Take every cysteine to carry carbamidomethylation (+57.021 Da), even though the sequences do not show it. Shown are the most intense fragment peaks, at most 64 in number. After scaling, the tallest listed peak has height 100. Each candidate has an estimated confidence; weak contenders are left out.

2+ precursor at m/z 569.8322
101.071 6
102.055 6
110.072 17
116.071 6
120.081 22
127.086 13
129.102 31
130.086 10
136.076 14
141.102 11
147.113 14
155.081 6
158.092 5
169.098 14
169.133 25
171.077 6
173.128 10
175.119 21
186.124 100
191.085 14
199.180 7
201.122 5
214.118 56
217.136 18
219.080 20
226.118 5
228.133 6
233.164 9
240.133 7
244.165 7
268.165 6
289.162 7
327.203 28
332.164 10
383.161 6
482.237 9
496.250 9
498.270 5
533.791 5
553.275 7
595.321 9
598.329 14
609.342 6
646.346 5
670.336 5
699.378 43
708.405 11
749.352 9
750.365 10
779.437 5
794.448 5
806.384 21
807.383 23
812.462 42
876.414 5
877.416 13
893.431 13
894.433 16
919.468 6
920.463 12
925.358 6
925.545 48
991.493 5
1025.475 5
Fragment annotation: 147.113: y1, 598.329: y6, 699.378: y7, 812.462: y8, 925.545: y9, 214.118: b2, 327.203: b3, 129.102: y1-H2O, 130.086: y1-NH3, 201.122: y2-NH3, 794.448: y8-H2O, 186.124: a2, 110.072: H immonium
Possible sequences: {"NVLLTSGHVAK": 0.99}
Modifications: none
Calculated mass: 1137.6506 Da
Precursor error: -0.7 ppm
Cleavages seen: 5 of 10
Protein match: Macrophage colony-stimulating factor 1 receptor (Csf1r, P09581)
Location: 781-791
Taxon: Mus musculus
Neutral mass: 1137.650 Da
Order not shown by the fragments: N1-V2, S6-A10

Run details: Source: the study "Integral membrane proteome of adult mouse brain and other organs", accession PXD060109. Sample from Mus musculus. Experimental condition: genotype: wild type; material: intestine; extract: integral membrane fraction (carbonate-extracted); time: adult. Digestion of the proteins employed trypsin.